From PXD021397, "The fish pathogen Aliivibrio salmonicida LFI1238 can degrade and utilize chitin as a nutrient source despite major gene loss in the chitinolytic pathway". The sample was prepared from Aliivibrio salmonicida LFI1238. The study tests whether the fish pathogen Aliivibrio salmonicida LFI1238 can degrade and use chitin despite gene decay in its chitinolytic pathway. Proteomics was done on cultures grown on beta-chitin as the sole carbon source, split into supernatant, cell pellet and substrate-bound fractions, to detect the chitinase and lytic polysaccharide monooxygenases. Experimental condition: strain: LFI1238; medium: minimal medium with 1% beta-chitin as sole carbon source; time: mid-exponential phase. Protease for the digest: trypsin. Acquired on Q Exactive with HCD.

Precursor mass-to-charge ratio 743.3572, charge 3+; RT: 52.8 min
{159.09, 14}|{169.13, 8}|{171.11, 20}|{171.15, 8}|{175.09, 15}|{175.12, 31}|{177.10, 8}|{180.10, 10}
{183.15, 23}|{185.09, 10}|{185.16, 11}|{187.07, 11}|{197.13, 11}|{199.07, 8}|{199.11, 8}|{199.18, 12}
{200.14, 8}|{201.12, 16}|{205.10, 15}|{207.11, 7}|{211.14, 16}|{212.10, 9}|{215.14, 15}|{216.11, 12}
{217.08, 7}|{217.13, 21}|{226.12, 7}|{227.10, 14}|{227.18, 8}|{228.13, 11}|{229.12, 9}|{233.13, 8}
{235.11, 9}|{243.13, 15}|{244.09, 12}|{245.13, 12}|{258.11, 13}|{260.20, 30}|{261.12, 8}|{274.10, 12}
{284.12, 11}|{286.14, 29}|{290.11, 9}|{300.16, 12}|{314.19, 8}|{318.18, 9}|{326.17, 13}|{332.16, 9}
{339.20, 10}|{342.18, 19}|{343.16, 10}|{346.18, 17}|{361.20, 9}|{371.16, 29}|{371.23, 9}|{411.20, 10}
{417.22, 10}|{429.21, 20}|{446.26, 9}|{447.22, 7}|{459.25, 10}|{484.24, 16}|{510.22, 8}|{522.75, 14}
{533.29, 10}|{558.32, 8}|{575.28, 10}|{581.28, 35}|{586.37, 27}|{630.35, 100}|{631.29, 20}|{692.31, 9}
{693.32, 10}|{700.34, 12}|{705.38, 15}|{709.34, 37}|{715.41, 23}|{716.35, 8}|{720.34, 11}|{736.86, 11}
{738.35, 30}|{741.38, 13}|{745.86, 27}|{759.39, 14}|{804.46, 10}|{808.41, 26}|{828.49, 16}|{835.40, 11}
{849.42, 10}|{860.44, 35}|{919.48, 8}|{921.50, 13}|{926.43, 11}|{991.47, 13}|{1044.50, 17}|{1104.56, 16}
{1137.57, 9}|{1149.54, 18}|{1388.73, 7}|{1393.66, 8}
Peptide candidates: {"FGIEGAYPPFSW[+15.9949]TEPSGELK": "favoured"}
Precursor neutral mass: 2227.050 Da
Annotation: y2 +LK (260.20), y4 +GE (446.26), y5 +S (533.29), y6 +P (630.35), y7 +E (759.39), y8 +T (860.44), y10 +SW[+15.9949] (1149.54), y12 +PF (1393.66), y13²⁺ +P (745.86), b2 +FG (205.10), b3 +I (318.18), b4 +E (447.22), b6 +GA (575.28), b7 +Y (738.35), b8 +P (835.40), y3-H2O (371.23), y7-H2O (741.38), y9-H2O (1044.50), y9-H2O²⁺ (522.75), y13-H2O²⁺ (736.86), b4-H2O (429.21), b7-H2O (720.34), a2 (177.10), int. EGA (258.11), int. SGE (274.10), int. GIE (300.16), int. AYP (332.16), int. PPF (342.18), int. EPSG (371.16), int. PSGEL (484.24), int. PPFSW[+15.9949] (631.29), W immonium (159.09)